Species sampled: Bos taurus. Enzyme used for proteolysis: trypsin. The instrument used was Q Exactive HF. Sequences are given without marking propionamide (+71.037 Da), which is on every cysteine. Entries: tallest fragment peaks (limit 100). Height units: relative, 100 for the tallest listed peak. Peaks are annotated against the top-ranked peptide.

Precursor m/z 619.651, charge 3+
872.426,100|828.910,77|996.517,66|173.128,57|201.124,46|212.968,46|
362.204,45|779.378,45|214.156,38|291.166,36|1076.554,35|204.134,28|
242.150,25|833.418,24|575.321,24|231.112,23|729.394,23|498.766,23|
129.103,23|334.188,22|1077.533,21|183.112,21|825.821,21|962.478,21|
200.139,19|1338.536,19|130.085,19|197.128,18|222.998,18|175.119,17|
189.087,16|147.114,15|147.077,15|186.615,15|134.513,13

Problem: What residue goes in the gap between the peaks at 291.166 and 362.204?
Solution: The gap amounts to 71.038; the matching residue is alanine (A) at residue mass 71.037.

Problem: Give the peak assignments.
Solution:
147.114 y1 +K
204.134 y2 +G
291.166 y3 +S
362.204 y4 +A
575.321 y6 +NV
1076.554 y11
779.378 y15++
828.910 y16++ +V
872.426 y17++ +S
201.124 b2 +IS
129.103 y1-H2O
130.085 y1-NH3
183.112 b2-H2O
173.128 a2
189.087 internal ST

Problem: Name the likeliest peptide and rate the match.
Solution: ISVTNEHAESTLNVASGK, 99%

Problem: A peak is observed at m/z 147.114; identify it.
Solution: At m/z 147.114 the ion is y1, which denotes the last residue (K), charge 1+.

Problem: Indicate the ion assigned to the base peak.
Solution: For m/z 872.426, the assignment is y17++: the last 17 residues (SVTNEHAESTLNVASGK), charge 2+.

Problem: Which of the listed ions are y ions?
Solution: y1, y2, y3, y4, y6, y11, y15, y16 and y17.

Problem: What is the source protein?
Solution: Phosphatidylinositol 4-kinase alpha (PI4KA, O02811), residues 538 to 555.